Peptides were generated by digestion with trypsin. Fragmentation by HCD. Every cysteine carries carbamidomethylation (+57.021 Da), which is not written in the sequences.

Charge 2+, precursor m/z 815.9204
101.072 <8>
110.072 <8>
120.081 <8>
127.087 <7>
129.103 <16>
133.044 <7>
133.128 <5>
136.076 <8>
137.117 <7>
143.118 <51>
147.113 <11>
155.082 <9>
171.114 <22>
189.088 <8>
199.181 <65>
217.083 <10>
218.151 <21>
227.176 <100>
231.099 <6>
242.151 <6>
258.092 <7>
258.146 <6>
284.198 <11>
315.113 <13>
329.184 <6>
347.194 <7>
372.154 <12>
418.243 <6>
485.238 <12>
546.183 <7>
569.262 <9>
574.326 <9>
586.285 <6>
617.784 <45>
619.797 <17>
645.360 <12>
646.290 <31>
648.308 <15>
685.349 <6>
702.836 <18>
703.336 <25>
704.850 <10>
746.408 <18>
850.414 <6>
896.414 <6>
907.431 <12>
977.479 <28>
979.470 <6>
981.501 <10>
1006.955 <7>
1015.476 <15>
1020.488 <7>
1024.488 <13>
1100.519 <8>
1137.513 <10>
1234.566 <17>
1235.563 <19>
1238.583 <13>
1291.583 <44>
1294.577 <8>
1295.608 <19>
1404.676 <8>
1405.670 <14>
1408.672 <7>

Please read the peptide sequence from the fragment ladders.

Neutral mass 1629.826 Da (precursor m/z 815.9204, 2+).

y-ion ladder, read starting at the C-terminus, from H2O plus a proton (19.018):
y1 147.113: +128.095 = K
y2 218.151: +71.038 = A
y3 347.194: +129.043 = E
y5 574.326: +227.132 = a gap that may be A + R, or L/I + N, or Q + V (this step gives no order)
y6 645.360: +71.034 = A
y7 746.408: +101.048 = T
y9 977.479: +231.071 = a gap that may be A + C(+57.02) (this step gives no order)
y10 1137.513: +160.034 = C(+57.02)
y11 1234.566: +97.053 = P
y12 1291.583: +57.017 = G
y13 1404.676: +113.093 = L/I
Last y ion to whole peptide (MH+): 226.16 = a gap consistent with L/I + L/I

Sequence with mass gaps: <gap 226.16>LGPC<gap 231.071>TA<gap 227.132>EAK. L = Leu or Ile.

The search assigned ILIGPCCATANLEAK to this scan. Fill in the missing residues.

226.16 = IL (calculated 226.168)
231.071 = C(+57.02)A (calculated 231.068)
227.132 = NL (calculated 227.127)
Whole peptide: calculated 1629.822 Da, measured 1629.826.

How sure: near certain
Peak assignments: y(1) at 147.113 | y(2) at 218.151 | y(3) at 347.194 | y(5) at 574.326 | y(6) at 645.360 | y(7) at 746.408 | y(9) at 977.479 | y(10) at 1137.513 | y(10)^2 at 569.262 | y(11) at 1234.566 | y(11)^2 at 617.784 | y(12) at 1291.583 | y(12)^2 at 646.290 | y(13) at 1404.676 | y(13)^2 at 702.836 | b(2) at 227.176 | y(1)-18 at 129.103 | y(3)-18 at 329.184 | a(2) at 199.181 | GP-28 internal at 127.087 | IG-28 internal at 143.118 | GP internal at 155.082 | IG internal at 171.114 | PC internal at 258.092 | LIG internal at 284.198 | GPC internal at 315.113 | imm. C(cam) at 133.044 | y(13)^2 M+1 at 703.336 | y(11) M+1 at 1235.563